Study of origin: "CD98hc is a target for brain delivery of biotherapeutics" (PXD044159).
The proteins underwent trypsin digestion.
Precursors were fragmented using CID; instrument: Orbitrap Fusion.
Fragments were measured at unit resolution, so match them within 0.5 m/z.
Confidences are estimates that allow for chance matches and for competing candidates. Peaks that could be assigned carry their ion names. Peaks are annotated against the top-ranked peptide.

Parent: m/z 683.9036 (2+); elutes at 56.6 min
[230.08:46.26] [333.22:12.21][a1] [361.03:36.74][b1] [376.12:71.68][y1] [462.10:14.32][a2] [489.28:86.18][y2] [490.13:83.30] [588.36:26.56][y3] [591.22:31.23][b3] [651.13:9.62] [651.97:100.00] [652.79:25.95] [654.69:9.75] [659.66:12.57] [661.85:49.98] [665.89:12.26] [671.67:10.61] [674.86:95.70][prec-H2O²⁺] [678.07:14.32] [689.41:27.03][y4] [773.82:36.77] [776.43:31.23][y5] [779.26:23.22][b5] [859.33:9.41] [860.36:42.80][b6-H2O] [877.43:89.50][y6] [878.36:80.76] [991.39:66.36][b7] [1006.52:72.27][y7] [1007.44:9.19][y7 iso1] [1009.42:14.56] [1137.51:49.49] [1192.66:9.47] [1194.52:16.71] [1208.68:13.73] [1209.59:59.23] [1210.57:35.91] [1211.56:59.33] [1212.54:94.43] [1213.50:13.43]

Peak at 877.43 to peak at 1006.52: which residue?
Observed 129.09, residue mass 129.04, matched to glutamate (E).

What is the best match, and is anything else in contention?
* (+229.16)-METSTVLK(+229.16)	almost certain, 99%

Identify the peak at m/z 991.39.
Identity of m/z 991.39: b7 - the first 7 residues (METSTVL), charge 1+.

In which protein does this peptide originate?
Collagen alpha-1(XII) chain (COL12A1, Q99715), residues 1435 to 1442.

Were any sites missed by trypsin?
The peptide contains none.